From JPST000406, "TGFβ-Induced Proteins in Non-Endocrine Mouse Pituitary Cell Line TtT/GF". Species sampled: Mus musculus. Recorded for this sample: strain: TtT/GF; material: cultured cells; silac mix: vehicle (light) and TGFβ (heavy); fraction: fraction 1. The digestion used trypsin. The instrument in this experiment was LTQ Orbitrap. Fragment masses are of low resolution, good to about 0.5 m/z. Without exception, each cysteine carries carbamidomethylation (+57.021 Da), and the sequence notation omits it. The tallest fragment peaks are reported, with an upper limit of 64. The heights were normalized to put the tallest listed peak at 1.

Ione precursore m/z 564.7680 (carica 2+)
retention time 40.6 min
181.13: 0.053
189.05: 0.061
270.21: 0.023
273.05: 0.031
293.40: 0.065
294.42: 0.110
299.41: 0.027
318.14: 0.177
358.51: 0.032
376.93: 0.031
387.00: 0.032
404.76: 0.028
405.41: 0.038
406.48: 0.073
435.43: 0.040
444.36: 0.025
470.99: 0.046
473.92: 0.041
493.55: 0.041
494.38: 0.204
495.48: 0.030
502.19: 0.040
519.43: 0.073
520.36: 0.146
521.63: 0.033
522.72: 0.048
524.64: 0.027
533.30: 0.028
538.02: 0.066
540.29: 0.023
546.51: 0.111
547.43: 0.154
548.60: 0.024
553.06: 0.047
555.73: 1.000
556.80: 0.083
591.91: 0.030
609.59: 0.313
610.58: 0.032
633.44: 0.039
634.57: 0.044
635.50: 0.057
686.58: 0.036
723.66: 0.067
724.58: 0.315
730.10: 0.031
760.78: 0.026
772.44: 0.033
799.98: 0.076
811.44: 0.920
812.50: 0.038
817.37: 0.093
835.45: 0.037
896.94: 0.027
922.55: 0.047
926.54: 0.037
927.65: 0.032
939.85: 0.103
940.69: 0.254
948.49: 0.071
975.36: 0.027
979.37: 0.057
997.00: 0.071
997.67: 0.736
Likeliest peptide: MGESDDSILR(+6)
Estimated confidence: 99%
Alternative assignments: n/a
Theoretical neutral mass: 1127.5224 Da
Explained intensity: 71%
Backbone bonds with an ion: 8 of 9
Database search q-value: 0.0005
Observed mass: 1127.521 Da
Order not shown by the fragments: S7-I8
Interpreted peaks:
- 181.13: y1
- 189.05: b2
- 294.42: y2
- 318.14: b3
- 405.41: b4
- 494.38: y4
- 495.48: y4 iso1
- 502.19: b5-H2O
- 520.36: b5
- 555.73: precursor-H2O++
- 609.59: y5
- 610.58: y5 iso1
- 635.50: b6
- 724.58: y6
- 811.44: y7
- 812.50: y7 iso1
- 817.37: b8-H2O
- 835.45: b8
- 922.55: y8-H2O
- 940.69: y8
- 948.49: b9
- 997.67: y9